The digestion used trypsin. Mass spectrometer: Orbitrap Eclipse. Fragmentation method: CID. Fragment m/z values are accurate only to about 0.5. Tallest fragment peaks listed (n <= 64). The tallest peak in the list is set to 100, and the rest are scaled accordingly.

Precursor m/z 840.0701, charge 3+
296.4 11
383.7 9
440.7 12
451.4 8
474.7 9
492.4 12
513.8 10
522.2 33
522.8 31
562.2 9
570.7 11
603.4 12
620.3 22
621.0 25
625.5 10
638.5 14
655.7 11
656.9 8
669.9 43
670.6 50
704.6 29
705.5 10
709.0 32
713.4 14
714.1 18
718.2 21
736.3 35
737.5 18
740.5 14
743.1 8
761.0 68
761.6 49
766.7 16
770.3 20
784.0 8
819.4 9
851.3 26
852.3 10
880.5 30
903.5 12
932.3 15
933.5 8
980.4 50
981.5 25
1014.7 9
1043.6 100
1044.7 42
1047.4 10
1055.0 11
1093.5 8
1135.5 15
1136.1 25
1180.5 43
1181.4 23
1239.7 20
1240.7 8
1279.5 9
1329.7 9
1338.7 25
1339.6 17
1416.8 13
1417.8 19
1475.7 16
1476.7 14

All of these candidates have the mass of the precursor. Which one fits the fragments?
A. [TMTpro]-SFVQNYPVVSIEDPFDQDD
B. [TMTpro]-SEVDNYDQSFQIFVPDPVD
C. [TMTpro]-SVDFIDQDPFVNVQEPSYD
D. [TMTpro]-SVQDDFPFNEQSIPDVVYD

The answer is A. For the b and y ions, the match counts are 14 for A, 1 for B, 2 for C and 2 for D.

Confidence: 99%
Ion assignments: 638.5 (b3); 669.9 (b9²⁺); 704.6 (b10-H2O²⁺); 713.4 (b10²⁺); 736.3 (y6); 737.5 (y6 iso1); 761.0 (b11-H2O²⁺); 770.3 (b11²⁺); 851.3 (y7); 852.3 (y7 iso1); 880.5 (b5); 980.4 (y8); 981.5 (y8 iso1); 1043.6 (b6); 1044.7 (b6 iso1); 1093.5 (y9); 1135.5 (b17²⁺); 1180.5 (y10); 1181.4 (y10 iso1); 1239.7 (b8); 1240.7 (b8 iso1); 1279.5 (y11); 1338.7 (b9); 1339.6 (b9 iso1); 1475.7 (y13); 1476.7 (y13 iso1)